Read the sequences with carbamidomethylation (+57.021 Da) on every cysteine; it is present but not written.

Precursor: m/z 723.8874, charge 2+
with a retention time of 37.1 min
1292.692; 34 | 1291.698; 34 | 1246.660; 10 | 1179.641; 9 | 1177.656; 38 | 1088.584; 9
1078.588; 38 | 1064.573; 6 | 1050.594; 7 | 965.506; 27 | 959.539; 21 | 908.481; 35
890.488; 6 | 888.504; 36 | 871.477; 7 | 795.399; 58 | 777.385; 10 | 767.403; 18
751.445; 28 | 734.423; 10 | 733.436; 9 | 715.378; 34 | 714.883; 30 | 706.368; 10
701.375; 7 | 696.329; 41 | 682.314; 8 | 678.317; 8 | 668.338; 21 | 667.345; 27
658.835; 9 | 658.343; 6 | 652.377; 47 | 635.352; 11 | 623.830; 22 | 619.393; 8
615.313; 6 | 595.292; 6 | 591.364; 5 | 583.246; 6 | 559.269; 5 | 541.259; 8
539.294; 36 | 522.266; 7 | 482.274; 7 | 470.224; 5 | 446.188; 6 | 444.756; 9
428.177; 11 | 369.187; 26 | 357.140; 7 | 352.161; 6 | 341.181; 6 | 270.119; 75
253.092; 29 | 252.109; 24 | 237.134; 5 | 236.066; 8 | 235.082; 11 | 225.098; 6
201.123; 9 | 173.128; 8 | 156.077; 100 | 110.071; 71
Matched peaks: 156.077 (y1 +H), 270.119 (y2 +N), 369.187 (y3 +V), 482.274 (y4 +L), 539.294 (y5 +G), 652.377 (y6 +L), 751.445 (y7 +V), 888.504 (y8 +H), 444.756 (y8 2+), 959.539 (y9 +A), 1088.584 (y10 +E), 1246.660 (y12 +GT), 623.830 (y12 2+), 667.345 (y13 2+ +S), 201.123 (b2 +LS), 559.269 (b6), 696.329 (b7 +H), 795.399 (b8 +V), 908.481 (b9 +L), 965.506 (b10 +G), 1078.588 (b11 +L), 1177.656 (b12 +V), 1291.698 (b13 +N), 252.109 (y2-H2O), 253.092 (y2-NH3), 352.161 (y3-NH3), 522.266 (y5-NH3), 635.352 (y6-NH3), 734.423 (y7-NH3), 871.477 (y8-NH3), 615.313 (y12-NH3 2+), 658.343 (y13-H2O 2+), 658.835 (y13-NH3 2+), 341.181 (b4-H2O), 470.224 (b5-H2O), 541.259 (b6-H2O), 678.317 (b7-H2O), 777.385 (b8-H2O), 173.128 (a2), 668.338 (a7), 767.403 (a8), 1050.594 (a11), 714.883 (precursor-H2O 2+), 715.378 (precursor-NH3 2+), 237.134 (internal-HV), 110.071 (Imm-H), 1292.692 (b13 13C)
Candidate: LSGTEAHVLGLVNH
Probability: 99%
Modifications: none
Elemental formula: C63H103N19O20
Precursor mass error: -1.7 ppm
Bond coverage: 12 of 13
Protein: Enoyl-CoA hydratase domain-containing protein 2, mitochondrial (ECHDC2, Q86YB7)
Organism: Homo sapiens
Residues the ladder does not order: G3-T4

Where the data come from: The specimen is from Homo sapiens. Fragmentation technique: HCD.